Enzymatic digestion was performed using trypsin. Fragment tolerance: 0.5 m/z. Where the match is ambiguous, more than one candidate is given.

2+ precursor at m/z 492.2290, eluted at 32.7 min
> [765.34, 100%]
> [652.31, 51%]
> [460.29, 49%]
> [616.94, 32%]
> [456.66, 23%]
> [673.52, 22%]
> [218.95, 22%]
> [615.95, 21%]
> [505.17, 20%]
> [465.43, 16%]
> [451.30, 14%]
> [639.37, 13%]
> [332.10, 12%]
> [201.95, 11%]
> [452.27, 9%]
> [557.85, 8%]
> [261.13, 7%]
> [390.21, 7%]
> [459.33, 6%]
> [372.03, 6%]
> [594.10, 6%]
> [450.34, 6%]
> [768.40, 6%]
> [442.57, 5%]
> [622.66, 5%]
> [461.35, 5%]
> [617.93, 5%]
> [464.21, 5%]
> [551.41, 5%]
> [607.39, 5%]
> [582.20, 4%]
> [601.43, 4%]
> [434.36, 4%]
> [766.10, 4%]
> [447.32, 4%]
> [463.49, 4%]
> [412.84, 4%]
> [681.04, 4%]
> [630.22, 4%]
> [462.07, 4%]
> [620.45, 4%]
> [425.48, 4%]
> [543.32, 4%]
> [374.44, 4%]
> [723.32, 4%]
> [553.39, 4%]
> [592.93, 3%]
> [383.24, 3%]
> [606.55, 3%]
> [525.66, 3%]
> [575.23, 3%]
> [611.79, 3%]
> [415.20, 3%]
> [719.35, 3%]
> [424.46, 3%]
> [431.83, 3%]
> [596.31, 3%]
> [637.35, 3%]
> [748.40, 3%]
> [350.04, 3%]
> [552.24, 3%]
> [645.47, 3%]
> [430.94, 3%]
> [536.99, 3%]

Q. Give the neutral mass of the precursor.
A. Multiplying (m/z − 1.00728) by 2 gives a neutral mass of 982.443 Da.

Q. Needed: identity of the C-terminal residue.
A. Lysine, written K.

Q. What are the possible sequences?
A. AM(+15.99)LFDENK
Est. probability: 99%

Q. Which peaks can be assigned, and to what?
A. 765.34 (y6); 652.31 (y5); 456.66 (y7 2+); 218.95 (b2); 505.17 (y4); 332.10 (b3); 261.13 (y2); 390.21 (y3); 723.32 (b6)

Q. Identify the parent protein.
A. Serine/threonine-protein kinase MRCK beta (Cdc42bpb, Q7TT50, Mus musculus), residues 767 to 774 (other genes whose proteins hold it: 1).

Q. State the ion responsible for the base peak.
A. m/z 765.34 represents y6, namely the last 6 residues (LFDENK), charge 1+.

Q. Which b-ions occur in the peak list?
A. b2, b3 and b6.

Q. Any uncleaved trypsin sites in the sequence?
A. None.